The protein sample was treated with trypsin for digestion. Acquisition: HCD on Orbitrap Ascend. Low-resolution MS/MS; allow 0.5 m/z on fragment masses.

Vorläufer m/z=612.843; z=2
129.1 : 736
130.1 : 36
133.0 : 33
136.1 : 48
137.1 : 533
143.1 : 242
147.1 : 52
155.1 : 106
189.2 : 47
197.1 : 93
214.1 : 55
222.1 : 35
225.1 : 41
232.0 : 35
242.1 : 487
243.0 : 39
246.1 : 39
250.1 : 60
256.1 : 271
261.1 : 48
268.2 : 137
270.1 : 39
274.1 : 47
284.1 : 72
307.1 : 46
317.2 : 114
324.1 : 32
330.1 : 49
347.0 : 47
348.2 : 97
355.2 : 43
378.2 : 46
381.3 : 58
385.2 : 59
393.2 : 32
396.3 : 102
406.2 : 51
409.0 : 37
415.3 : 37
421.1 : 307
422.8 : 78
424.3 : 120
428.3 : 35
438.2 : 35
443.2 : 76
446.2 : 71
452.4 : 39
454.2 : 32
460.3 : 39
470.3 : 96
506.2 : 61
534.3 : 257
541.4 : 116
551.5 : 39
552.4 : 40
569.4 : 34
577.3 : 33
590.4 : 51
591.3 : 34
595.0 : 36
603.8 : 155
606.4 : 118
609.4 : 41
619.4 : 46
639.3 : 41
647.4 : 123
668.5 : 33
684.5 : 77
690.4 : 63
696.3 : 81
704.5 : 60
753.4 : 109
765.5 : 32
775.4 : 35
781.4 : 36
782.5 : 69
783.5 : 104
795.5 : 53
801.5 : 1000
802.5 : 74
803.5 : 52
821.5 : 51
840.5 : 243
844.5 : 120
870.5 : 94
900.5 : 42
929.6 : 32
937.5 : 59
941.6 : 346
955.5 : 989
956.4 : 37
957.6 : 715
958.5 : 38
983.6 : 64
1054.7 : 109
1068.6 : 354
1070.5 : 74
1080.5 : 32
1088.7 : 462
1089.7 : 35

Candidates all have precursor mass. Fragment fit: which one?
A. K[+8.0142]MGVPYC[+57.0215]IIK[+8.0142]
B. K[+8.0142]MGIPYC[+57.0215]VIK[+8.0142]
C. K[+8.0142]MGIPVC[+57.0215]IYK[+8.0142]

Candidate A, K[+8.0142]MGVPYC[+57.0215]IIK[+8.0142].

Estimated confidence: high
Labelled peaks:
m/z 136.1: immonium Y
m/z 137.1: y1-H2O
m/z 155.1: y1
m/z 268.2: b2 or y2
m/z 307.1: b3-H2O
m/z 381.3: y3
m/z 396.3: a4
m/z 406.2: b4-H2O
m/z 424.3: b4
m/z 541.4: y4
m/z 603.8: precursor-H2O(2+)
m/z 684.5: b6
m/z 704.5: y5
m/z 783.5: y6-H2O
m/z 801.5: y6
m/z 802.5: y6 13C
m/z 844.5: b7
m/z 900.5: y7
m/z 929.6: a8
m/z 957.6: y8
m/z 958.5: y8 13C
m/z 1088.7: y9
m/z 1089.7: y9 13C